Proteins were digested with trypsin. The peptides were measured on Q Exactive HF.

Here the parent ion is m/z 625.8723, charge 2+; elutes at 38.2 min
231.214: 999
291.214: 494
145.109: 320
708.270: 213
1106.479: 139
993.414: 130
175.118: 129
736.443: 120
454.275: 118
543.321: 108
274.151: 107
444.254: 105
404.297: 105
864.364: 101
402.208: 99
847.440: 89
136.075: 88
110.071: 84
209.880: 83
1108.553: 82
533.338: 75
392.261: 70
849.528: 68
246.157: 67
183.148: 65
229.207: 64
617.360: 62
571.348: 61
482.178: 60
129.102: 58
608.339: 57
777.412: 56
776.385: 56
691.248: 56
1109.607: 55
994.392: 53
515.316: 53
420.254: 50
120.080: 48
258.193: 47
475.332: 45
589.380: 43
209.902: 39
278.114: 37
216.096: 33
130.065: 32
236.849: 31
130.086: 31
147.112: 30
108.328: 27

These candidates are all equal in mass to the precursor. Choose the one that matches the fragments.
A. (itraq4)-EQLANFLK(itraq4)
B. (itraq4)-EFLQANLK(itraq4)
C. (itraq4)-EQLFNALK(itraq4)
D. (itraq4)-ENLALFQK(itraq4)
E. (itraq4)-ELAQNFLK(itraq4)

Final answer: C, (itraq4)-EQLFNALK(itraq4).

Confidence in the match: 0.99
Fragment matches: 291.214 y1, 145.109 tag ion, 736.443 y5, 274.151 b1, 404.297 y2, 402.208 b2, 847.440 b6, 849.528 y6, 246.157 a1, 617.360 parent-NH3^2, 120.080 F immonium, 475.332 y3, 589.380 y4